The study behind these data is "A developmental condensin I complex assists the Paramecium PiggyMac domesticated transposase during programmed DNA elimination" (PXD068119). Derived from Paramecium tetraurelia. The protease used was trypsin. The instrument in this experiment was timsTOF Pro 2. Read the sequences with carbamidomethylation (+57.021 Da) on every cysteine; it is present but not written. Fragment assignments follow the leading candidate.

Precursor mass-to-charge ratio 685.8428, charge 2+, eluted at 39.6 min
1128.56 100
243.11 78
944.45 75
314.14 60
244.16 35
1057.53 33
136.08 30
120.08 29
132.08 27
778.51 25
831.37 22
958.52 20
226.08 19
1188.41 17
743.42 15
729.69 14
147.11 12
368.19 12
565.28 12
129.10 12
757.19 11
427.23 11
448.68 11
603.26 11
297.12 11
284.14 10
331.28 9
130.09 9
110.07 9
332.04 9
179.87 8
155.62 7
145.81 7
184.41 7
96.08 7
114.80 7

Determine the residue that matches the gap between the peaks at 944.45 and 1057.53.
Spacing 113.08 -> leucine or isoleucine (L/I), residue mass 113.08.

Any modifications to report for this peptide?
The answer is no.

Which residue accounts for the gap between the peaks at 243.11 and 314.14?
gap=71.03; residue=alanine (A); residue mass=71.04

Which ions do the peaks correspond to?
147.11: y1 +K; 244.16: y2 +P; 603.26: y5 +DDE; 831.37: y7 +ID; 944.45: y8 +I; 1057.53: y9 +I; 1128.56: y10 +A; 243.11: b2 +NQ; 314.14: b3 +A; 427.23: b4 +I; 129.10: y1-H2O; 130.09: y1-NH3; 226.08: b2-NH3; 297.12: b3-NH3

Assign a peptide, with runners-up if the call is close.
{"NQAIIIDDDEPK": "99%"}

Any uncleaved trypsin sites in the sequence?
Missed sites: 0.

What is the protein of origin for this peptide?
Poly(A) RNA polymerase mitochondrial-like central palm domain-containing protein (GSPATT00004498001, A0BCY7), residues 19 to 30.